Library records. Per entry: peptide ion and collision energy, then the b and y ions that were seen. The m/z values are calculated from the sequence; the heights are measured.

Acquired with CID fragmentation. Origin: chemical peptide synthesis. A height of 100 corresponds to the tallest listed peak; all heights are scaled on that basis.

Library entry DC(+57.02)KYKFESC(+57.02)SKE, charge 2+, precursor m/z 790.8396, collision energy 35
- 276.065 = 6 b2
- 363.187 = 3 y3
- 404.160 = 3 b3
- 523.218 = 3 y4
- 567.223 = 12 b4
- 610.250 = 15 y5
- 653.266 = 14 b10++
- 695.318 = 5 b5
- 717.313 = 48 b11++
- 733.326 = 100 y11++
- 739.293 = 11 y6
- 842.387 = 4 b6
- 886.361 = 19 y7
- 971.429 = 12 b7
- 1014.456 = 16 y8
- 1058.461 = 4 b8
- 1177.519 = 19 y9
- 1218.492 = 4 b9
- 1305.524 = 9 b10

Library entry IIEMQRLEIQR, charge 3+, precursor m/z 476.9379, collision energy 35
- 227.175 = 9 b2
- 356.218 = 2 b3
- 386.213 = 2 b6++
- 407.748 = 1 y6++
- 416.262 = 2 y3
- 442.755 = 1 b7++
- 471.778 = 2 y7++
- 507.276 = 2 b8++
- 537.298 = 9 y8++
- 545.304 = 1 y4
- 601.819 = 100 y9++
- 658.388 = 11 y5

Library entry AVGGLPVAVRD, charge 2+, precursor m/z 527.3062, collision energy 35
- 171.113 = 3 b2
- 228.134 = 2 b3
- 285.156 = 2 b4
- 290.146 = 8 y2
- 328.690 = 3 y6++
- 385.232 = 2 y7++
- 389.214 = 3 y3
- 398.240 = 48 b5
- 413.743 = 2 y8++
- 442.253 = 8 y9++
- 460.251 = 10 y4
- 460.787 = 21 b10++
- 491.788 = 7 y10++
- 495.293 = 5 b6
- 559.320 = 2 y5
- 594.361 = 3 b7
- 656.373 = 100 y6
- 665.398 = 3 b8
- 764.466 = 7 b9
- 769.457 = 3 y7
- 826.478 = 3 y8
- 883.500 = 22 y9
- 920.568 = 1 b10